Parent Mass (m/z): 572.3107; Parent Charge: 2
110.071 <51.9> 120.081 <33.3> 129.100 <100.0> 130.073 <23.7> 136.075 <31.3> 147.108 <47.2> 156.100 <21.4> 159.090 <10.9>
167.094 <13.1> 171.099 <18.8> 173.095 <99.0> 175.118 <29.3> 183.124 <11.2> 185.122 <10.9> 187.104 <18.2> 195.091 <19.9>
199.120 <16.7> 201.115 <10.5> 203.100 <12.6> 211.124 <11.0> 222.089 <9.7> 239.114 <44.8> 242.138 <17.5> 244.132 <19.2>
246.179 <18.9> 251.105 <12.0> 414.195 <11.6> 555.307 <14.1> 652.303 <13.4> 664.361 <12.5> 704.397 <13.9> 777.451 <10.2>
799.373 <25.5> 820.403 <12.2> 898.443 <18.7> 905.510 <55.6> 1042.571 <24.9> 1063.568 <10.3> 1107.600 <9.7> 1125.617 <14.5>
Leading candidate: THGAIGDFVVK (confidence 99%)
Modifications: none; Elemental formula: C52H82N14O15; Precursor mass error: -1.4 ppm; Bond coverage: 7 of 10; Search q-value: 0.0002
Labelled peaks: 110.071 -> immonium H, 120.081 -> immonium F, 239.114 -> b2, 246.179 -> y2, 652.303 -> b7, 664.361 -> y6, 777.451 -> y7, 799.373 -> b8, 898.443 -> b9, 905.510 -> y9, 1042.571 -> y10

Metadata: The enzyme used for digestion was trypsin.